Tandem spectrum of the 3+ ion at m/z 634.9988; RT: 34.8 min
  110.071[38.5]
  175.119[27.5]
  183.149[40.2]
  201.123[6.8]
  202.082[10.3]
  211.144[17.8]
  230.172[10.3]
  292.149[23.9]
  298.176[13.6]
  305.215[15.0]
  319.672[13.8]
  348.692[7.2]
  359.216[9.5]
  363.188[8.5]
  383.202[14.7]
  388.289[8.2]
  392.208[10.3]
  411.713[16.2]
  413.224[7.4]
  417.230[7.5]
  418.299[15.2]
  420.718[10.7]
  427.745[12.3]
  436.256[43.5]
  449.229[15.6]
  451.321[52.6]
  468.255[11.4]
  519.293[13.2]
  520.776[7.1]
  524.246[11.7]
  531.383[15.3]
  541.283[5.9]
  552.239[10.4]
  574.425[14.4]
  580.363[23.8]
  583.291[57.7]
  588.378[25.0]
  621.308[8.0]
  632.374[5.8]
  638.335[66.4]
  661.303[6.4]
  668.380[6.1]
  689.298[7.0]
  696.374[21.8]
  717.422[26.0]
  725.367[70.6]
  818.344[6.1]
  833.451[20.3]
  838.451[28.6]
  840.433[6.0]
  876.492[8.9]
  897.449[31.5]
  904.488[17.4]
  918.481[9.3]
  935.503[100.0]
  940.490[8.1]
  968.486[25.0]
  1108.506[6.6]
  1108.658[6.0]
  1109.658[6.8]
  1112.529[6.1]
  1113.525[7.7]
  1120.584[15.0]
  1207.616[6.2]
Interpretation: [TMTpro]-MM[Oxidation]LSGGAPLSPQTHR (confidence 0.98)
Mods: a TMTpro tag on the N-terminus and oxidation on M2
Monoisotopic mass: 1901.9776 Da
Matched intensity: 65%
Source protein: Long-chain-fatty-acid--CoA ligase 4 (ACSL4, O60488)
Residues: 438-452
Protein's organism: Homo sapiens
Annotation:
  110.071[38.5] "H immonium"
  175.119[27.5] "y1"
  183.149[40.2] "PL-CO internal"
  201.123[6.8] "LS internal"
  202.082[10.3] "SGG internal"
  211.144[17.8] "PL internal"
  230.172[10.3] "unassigned"
  292.149[23.9] "unassigned"
  298.176[13.6] "PLS internal"
  305.215[15.0] "whole tag"
  319.672[13.8] "y5^2"
  348.692[7.2] "unassigned"
  359.216[9.5] "unassigned"
  363.188[8.5] "y6^2"
  383.202[14.7] "unassigned"
  388.289[8.2] "unassigned"
  392.208[10.3] "unassigned"
  411.713[16.2] "unassigned"
  413.224[7.4] "y3"
  417.230[7.5] "unassigned"
  418.299[15.2] "unassigned"
  420.718[10.7] "unassigned"
  427.745[12.3] "unassigned"
  436.256[43.5] "b1"
  449.229[15.6] "unassigned"
  451.321[52.6] "unassigned"
  468.255[11.4] "y8^2"
  519.293[13.2] "b2-CH4SO"
  520.776[7.1] "unassigned"
  524.246[11.7] "unassigned"
  531.383[15.3] "unassigned"
  541.283[5.9] "y4"
  552.239[10.4] "unassigned"
  574.425[14.4] "unassigned"
  580.363[23.8] "unassigned"
  583.291[57.7] "b2"
  588.378[25.0] "unassigned"
  621.308[8.0] "y5-NH3"
  632.374[5.8] "b3-CH4SO"
  638.335[66.4] "y5"
  661.303[6.4] "unassigned"
  668.380[6.1] "a3"
  689.298[7.0] "unassigned"
  696.374[21.8] "b3"
  717.422[26.0] "unassigned"
  725.367[70.6] "y6"
  818.344[6.1] "unassigned"
  833.451[20.3] "b6-CH4SO"
  838.451[28.6] "y7"
  840.433[6.0] "b5"
  876.492[8.9] "unassigned"
  897.449[31.5] "b6"
  904.488[17.4] "b7-CH4SO"
  918.481[9.3] "y8-NH3"
  935.503[100.0] "y8"
  940.490[8.1] "a7"
  968.486[25.0] "b7"
  1108.506[6.6] "unassigned"
  1108.658[6.0] "unassigned"
  1109.658[6.8] "unassigned"
  1112.529[6.1] "unassigned"
  1113.525[7.7] "unassigned"
  1120.584[15.0] "y11"
  1207.616[6.2] "y12"

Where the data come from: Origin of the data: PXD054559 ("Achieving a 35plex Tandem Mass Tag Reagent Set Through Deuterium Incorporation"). Species of origin: Homo sapiens. Sample details: material: cells. Protein cleavage by trypsin. The technique used to fragment the peptides was HCD.